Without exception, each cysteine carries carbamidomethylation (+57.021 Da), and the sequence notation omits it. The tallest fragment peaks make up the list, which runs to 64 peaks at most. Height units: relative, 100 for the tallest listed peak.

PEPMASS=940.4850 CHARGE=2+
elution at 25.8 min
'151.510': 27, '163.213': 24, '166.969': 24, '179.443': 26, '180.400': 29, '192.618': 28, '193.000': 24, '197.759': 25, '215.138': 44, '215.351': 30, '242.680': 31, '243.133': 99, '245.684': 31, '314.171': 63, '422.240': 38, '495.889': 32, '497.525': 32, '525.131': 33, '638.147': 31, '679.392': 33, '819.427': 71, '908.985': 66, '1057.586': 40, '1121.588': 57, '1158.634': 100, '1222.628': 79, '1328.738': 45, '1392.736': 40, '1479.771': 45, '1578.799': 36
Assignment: IEASSGLTAEEIEKM[Oxidation]KK
How sure: firm
Elemental formula: C79H138N20O30S
Monoisotopic mass: 1878.9608 Da
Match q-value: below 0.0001
From protein: Chaperone protein DnaK (dnaK, A5FGL1)
Position in protein: 495-511
Protein's organism: Flavobacterium johnsoniae
Annotated peaks:
422.240  y3
1121.588  y9
1222.628  y10
1392.736  y12
1479.771  y13
819.427  y15²⁺
243.133  b2
314.171  b3
1057.586  y9-CH4SO
1158.634  y10-CH4SO
1328.738  y12-CH4SO
215.138  a2

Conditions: Sample organism: Flavobacterium johnsoniae UW101. Experimental condition: strain: UW101; extract: SDS-PAGE gel bands, trypsin digest. Proteins were subjected to digestion with trypsin. Run on Orbitrap Fusion Lumos.